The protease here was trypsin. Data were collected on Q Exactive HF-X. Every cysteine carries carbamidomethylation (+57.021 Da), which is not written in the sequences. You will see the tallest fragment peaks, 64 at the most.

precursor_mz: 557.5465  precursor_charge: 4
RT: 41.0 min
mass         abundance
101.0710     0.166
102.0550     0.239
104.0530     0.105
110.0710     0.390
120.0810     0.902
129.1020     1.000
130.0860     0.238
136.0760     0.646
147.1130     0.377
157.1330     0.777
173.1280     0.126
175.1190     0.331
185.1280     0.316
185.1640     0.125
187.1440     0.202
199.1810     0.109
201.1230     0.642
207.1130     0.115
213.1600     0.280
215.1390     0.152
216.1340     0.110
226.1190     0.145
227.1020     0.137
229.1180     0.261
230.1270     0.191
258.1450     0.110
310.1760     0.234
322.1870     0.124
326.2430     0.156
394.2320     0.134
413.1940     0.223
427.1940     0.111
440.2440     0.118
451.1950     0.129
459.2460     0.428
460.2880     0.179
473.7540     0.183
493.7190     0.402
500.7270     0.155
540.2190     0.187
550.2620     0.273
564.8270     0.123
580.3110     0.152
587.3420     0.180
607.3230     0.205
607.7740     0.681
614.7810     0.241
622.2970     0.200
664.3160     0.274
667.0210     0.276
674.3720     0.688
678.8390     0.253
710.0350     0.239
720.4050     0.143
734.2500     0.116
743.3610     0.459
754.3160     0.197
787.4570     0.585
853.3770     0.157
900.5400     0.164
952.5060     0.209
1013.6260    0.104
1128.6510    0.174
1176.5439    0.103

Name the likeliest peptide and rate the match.
VESDREHFVDLLLSKHFR, probability 99%

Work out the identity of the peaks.
imm. E at 102.0550 | imm. H at 110.0710 | imm. F at 120.0810 | y1+ at 175.1190 | a2+ at 201.1230 | internal-SK at 216.1340 | b2+ at 229.1180 | y3++ at 230.1270 | y2+ at 322.1870 | y6++ at 394.2320 | b7++ at 427.1940 | y3+ at 459.2460 | b8++ at 500.7270 | b9++ at 550.2620 | y9++ at 564.8270 | y4+ at 587.3420 | b10++ at 607.7740 | b11++ at 664.3160 | y16+++ at 667.0210 | y5+ at 674.3720 | y17+++ at 710.0350 | y6+ at 787.4570 | b7+ at 853.3770 | y7+ at 900.5400 | y8+ at 1013.6260 | y9+ at 1128.6510